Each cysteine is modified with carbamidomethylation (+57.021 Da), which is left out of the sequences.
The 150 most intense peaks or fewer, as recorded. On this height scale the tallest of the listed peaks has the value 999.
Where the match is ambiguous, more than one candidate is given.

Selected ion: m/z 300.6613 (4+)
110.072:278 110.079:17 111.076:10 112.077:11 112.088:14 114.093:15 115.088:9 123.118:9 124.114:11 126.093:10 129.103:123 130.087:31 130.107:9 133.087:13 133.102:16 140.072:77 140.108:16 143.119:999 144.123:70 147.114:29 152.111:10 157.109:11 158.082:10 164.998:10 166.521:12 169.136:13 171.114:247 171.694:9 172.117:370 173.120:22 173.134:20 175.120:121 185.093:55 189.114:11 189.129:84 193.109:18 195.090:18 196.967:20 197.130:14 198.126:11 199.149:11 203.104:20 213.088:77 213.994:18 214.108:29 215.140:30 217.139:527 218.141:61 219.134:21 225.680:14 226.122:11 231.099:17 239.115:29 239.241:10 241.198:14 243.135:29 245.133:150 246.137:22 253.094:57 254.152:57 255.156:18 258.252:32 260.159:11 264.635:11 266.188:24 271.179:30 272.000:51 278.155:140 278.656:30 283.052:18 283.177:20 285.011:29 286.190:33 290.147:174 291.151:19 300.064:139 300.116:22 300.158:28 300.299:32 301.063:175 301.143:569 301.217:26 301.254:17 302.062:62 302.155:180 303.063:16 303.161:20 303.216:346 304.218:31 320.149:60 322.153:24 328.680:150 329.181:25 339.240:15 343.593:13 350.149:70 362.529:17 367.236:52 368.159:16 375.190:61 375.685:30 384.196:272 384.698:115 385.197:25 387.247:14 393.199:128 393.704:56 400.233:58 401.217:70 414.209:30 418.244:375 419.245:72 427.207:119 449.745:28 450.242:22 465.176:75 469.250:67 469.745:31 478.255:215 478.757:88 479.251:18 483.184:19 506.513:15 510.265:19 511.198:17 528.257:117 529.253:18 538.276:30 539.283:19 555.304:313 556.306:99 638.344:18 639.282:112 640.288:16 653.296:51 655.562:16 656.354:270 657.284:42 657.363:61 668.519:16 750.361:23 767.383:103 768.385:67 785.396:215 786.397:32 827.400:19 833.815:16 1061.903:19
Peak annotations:
| m/z | ion |
|---|---|
| 147.114 | y1 |
| 303.216 | y2 |
| 152.111 | y2²⁺ |
| 418.244 | y3 |
| 555.304 | y4 |
| 278.155 | y4²⁺ |
| 656.354 | y5 |
| 328.680 | y5²⁺ |
| 785.396 | y6 |
| 393.199 | y6²⁺ |
| 449.745 | y7²⁺ |
| 478.255 | y8²⁺ |
| 245.133 | b2 |
| 129.103 | y1-H2O |
| 130.087 | y1-NH3 |
| 286.190 | y2-NH3 |
| 400.233 | y3-H2O |
| 401.217 | y3-NH3 |
| 538.276 | y4-NH3 |
| 638.344 | y5-H2O |
| 767.383 | y6-H2O |
| 384.196 | y6-H2O²⁺ |
| 469.250 | y8-H2O²⁺ |
| 469.745 | y8-NH3²⁺ |
| 217.139 | a2 |
| 143.119 | LG-CO internal |
| 171.114 | LG internal |
| 203.104 | ET-CO internal |
| 213.088 | ET-H2O internal |
| 215.140 | LE-CO internal |
| 231.099 | ET internal |
| 239.115 | TH internal |
| 243.135 | LE internal |
| 253.094 | HD internal |
| 300.158 | GLE internal |
| 350.149 | ETH-H2O internal |
| 368.159 | ETH internal |
| 483.184 | ETHD internal |
| 110.072 | immonium H |
| 112.088 | immonium R-NH3 |
| 111.076 | immonium H+i |
| 130.107 | y1-H2O+i |
| 144.123 | LG-CO internal+i |
| 218.141 | a2+i |
| 246.137 | b2+i |
| 278.656 | y4²⁺+i |
| 304.218 | y2+i |
| 329.181 | y5²⁺+i |
| 384.698 | y6-H2O²⁺+i |
| 385.197 | y6-H2O²⁺+2i |
| 393.704 | y6²⁺+i |
| 419.245 | y3+i |
| 450.242 | y7²⁺+i |
| 478.757 | y8²⁺+i |
| 539.283 | y4-NH3+i |
| 556.306 | y4+i |
| 657.363 | y5+i |
| 768.385 | y6-H2O+i |
| 786.397 | y6+i |
Proposed peptide: MLGLETHDRK - 99%
Theoretical neutral mass: 1198.6128 Da | Error: +2.7 ppm | Share of listed intensity explained: 62% | Cleavages seen: 8 of 9 | Source protein: COP9 signalosome complex subunit 5 (COPS5, Q92905) | Location: 286-295

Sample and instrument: Sample source (organism): Homo sapiens. The peptide ions were fragmented by HCD.